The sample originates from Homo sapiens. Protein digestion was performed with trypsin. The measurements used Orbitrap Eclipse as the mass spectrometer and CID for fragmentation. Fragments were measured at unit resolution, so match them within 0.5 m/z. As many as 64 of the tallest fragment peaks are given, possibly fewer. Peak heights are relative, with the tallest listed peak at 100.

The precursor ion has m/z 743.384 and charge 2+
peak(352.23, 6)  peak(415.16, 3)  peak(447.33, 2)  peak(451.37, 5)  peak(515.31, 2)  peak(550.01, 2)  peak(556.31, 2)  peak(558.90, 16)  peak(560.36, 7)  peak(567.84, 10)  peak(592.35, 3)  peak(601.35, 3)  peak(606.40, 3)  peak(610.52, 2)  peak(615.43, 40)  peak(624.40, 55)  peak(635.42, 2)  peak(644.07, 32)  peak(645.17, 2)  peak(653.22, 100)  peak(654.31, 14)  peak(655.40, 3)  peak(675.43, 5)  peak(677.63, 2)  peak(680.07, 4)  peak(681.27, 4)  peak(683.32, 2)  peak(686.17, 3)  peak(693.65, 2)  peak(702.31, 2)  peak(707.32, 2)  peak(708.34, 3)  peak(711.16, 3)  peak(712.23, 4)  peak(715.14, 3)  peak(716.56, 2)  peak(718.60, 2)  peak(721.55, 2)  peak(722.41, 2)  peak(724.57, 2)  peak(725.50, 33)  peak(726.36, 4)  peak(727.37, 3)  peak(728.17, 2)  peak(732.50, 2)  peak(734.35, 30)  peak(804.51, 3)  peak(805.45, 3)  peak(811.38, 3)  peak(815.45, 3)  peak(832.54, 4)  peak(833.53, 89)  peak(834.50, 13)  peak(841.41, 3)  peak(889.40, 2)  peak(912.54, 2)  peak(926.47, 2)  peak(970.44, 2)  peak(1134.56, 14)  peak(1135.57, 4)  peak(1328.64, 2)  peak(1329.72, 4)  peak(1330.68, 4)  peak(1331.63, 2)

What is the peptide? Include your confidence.
[TMTpro]-AALDGTPGM[Oxidation]IGY
Reliability: 85%
Alternatives: [TMTpro]-AALDGTP[Oxidation]GMIGY (10%)
Localization is not certain.

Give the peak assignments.
653.22  y6
833.53  b6
734.35  precursor-H2O 2+
654.31  y6 iso1
1134.56  b9
834.50  b6 iso1
560.36  b3
352.23  y3
675.43  b4
1135.57  b9 iso1
815.45  b6-H2O
811.38  y8
732.50  b5
447.33  b2
926.47  y9
556.31  y5
912.54  b7-H2O